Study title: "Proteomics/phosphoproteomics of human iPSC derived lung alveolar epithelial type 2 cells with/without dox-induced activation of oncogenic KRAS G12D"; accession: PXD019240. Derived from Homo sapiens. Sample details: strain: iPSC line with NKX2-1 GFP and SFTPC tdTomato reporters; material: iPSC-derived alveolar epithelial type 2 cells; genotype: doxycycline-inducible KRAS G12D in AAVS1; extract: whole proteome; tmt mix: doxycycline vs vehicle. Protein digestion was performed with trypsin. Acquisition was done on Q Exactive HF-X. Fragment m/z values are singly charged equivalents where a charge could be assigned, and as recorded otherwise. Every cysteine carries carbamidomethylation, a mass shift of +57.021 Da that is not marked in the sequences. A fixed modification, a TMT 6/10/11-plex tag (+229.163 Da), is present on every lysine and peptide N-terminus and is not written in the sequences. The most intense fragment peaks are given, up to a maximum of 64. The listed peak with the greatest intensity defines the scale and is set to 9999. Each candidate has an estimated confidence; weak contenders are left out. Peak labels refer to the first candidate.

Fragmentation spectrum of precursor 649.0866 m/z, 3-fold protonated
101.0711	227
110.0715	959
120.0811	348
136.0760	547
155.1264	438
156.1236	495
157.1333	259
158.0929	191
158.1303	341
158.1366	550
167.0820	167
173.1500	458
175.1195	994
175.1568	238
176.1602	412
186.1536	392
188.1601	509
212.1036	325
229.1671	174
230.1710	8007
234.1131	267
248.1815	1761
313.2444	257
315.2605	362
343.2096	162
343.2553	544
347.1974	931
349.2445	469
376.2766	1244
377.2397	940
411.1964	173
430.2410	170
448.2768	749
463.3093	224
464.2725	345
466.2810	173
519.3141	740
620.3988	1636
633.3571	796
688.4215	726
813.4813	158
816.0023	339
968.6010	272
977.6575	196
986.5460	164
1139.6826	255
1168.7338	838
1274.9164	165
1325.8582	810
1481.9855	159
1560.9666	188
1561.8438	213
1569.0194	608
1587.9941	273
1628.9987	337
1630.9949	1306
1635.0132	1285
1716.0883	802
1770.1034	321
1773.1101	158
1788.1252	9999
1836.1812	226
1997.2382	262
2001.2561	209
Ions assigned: 230.1710 (cleaved tag), 620.3988 (y3), 376.2766 (y1), 377.2397 (b1), 1325.8582 (b5), 1569.0194 (y7), 349.2445 (a1), 120.0811 (imm F), 464.2725 (b2), 968.6010 (b4), 977.6575 (y4), 1481.9855 (y6)
Peptide call: FSFKKPFK [90%]
Formula: C85[13C]16H157N15[15N]4O18
Intensity explained: 31%
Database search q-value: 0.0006
Source protein: MARCKS-related protein (MARCKSL1, P49006)
Position in protein: 92-99
Order not shown by the fragments: F3-K4, P6-F7